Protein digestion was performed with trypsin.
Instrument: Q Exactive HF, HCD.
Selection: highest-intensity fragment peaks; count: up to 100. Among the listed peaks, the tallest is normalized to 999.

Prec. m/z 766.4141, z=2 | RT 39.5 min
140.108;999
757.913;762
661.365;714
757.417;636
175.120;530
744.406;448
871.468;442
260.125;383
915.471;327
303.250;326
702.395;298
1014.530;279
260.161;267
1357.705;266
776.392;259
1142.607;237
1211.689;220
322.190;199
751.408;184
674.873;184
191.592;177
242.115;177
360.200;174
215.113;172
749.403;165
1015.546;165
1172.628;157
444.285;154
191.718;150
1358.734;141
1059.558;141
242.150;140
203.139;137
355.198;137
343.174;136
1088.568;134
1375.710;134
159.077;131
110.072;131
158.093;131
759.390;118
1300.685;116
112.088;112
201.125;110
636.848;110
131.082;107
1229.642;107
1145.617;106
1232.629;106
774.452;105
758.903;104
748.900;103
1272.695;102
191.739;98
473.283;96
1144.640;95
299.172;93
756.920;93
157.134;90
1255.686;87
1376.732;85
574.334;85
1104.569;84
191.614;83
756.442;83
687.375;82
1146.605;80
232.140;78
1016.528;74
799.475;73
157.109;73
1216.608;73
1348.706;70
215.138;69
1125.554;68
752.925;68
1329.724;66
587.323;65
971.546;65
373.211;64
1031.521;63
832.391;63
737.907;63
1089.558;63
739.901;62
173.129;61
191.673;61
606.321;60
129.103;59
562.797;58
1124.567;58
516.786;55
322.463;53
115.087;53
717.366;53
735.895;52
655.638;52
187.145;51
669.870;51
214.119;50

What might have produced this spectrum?
SATLQVRDSTLGAGR (prob. 0.99)

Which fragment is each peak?
112.088 -> imm R-NH3, 131.082 -> a2, 157.109 -> y1-H2O, 158.093 -> y1-NH3, 159.077 -> b2, 175.120 -> y1, 187.145 -> int(TL-CO), 215.113 -> y2-NH3, 215.138 -> int(TL), 232.140 -> y2, 242.115 -> b3-H2O, 242.150 -> int(LQ), 260.125 -> b3, 299.172 -> int(LGAG), 343.174 -> y4-NH3, 355.198 -> b4-H2O, 360.200 -> y4, 373.211 -> b4, 473.283 -> y5, 574.334 -> y6, 606.321 -> b12-H2O^2+, 636.848 -> y12^2+, 661.365 -> y7, 687.375 -> y13^2+, 756.442 -> b7, 757.417 -> precursor-H2O^2+, 757.913 -> precursor-NH3^2+, 776.392 -> y8, 871.468 -> b8, 915.471 -> y9-NH3, 1014.530 -> y10-NH3, 1059.558 -> b10, 1142.607 -> y11-NH3, 1144.640 -> a11, 1172.628 -> b11, 1229.642 -> b12, 1255.686 -> y12-NH3, 1272.695 -> y12, 1300.685 -> b13, 1329.724 -> a14, 1357.705 -> b14

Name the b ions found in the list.
b2, b3, b4, b7, b8, b10, b11, b12, b13 and b14.

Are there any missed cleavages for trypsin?
It contains 1, located after R7.

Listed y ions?
y1, y2, y4, y5, y6, y7, y8, y12 and y13.